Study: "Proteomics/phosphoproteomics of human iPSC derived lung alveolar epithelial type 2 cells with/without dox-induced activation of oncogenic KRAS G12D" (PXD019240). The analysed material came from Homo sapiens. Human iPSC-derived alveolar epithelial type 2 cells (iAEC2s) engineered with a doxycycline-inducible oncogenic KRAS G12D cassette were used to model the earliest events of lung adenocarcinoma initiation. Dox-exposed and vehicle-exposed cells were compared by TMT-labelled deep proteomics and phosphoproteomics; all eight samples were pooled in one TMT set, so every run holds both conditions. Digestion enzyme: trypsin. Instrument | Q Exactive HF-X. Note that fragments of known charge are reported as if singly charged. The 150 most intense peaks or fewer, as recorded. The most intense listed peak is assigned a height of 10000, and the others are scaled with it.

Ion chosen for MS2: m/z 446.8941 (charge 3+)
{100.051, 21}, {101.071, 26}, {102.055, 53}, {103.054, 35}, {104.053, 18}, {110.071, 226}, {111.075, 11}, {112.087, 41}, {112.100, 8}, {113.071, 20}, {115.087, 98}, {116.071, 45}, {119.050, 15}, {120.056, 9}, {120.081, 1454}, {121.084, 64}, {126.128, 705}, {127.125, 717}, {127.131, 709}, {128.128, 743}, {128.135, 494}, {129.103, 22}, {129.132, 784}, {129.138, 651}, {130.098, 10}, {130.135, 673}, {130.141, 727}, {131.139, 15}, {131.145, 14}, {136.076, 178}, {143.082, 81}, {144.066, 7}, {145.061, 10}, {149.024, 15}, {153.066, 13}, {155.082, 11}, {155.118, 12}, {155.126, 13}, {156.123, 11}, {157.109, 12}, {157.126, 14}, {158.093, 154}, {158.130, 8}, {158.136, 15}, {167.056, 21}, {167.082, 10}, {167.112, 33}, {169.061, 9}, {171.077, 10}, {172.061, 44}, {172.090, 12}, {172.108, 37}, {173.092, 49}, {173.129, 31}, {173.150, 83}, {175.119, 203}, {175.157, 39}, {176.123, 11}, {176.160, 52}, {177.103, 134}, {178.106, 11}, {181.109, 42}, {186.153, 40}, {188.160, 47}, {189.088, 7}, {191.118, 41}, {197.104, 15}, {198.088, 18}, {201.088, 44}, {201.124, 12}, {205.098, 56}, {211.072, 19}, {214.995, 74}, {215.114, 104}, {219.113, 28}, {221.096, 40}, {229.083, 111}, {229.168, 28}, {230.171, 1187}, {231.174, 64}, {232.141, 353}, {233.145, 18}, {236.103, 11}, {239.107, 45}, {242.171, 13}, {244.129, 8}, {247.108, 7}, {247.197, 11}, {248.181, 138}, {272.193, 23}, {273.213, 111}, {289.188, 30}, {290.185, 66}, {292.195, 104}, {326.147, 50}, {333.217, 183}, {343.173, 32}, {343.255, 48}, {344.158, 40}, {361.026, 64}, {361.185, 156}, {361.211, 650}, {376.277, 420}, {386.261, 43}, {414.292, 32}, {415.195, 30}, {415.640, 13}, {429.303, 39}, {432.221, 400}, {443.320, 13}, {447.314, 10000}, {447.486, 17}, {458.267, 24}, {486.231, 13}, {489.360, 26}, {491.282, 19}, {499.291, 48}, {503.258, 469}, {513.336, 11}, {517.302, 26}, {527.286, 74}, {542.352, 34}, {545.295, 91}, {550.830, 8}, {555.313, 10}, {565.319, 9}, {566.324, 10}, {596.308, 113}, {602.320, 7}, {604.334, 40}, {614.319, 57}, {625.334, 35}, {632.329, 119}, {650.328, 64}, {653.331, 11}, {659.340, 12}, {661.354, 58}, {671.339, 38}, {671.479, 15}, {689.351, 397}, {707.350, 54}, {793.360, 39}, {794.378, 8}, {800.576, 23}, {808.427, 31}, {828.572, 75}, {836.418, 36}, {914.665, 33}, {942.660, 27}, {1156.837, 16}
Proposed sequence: [+229.1629]-MPSSGFAAEGR - very strong
Formula: C54[13C]4H92N15[15N]O18S
Calculated monoisotopic mass: 1337.6601 Da
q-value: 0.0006
Protein match: BRISC complex subunit Abraxas 2 (ABRAXAS2, Q15018)
Species: Homo sapiens
Order not fixed by the main ion series: none
Explained peaks:
- 102.055: immonium E
- 104.053: immonium M
- 112.087: immonium R-17
- 115.087: AA-28 internal
- 120.081: immonium F
- 121.084: immonium F+i
- 126.128: reporter ion
- 127.125: reporter ion
- 127.131: reporter ion
- 128.128: reporter ion
- 128.135: reporter ion
- 129.132: reporter ion
- 129.138: reporter ion
- 130.135: reporter ion
- 130.141: reporter ion
- 131.139: reporter ion
- 131.145: reporter ion
- 143.082: AA internal
- 145.061: SG internal
- 157.109: y1-18
- 158.093: y1-17
- 172.090: y3-18^2
- 173.092: AE-28 internal
- 175.119: y1
- 176.123: y1+i
- 177.103: GF-28 internal
- 178.106: GF-28 internal+i
- 191.118: FA-28 internal
- 201.088: AE internal
- 205.098: GF internal
- 215.114: y2-17
- 219.113: FA internal
- 230.171: tag ion
- 231.174: tag ion+i
- 232.141: y2
- 233.145: y2+i
- 333.217: a1
- 343.173: y3-18
- 344.158: y3-17
- 361.185: y3
- 361.211: b1
- 415.195: y4-17
- 432.221: y4
- 458.267: b2
- 486.231: y5-17
- 503.258: y5
- 517.302: a3
- 527.286: b3-18
- 545.295: b3
- 604.334: a4
- 614.319: b4-18
- 632.329: b4
- 650.328: y6
- 661.354: a5
- 671.339: b5-18
- 689.351: b5
- 707.350: y7
- 794.378: y8
- 808.427: a6
- 836.418: b6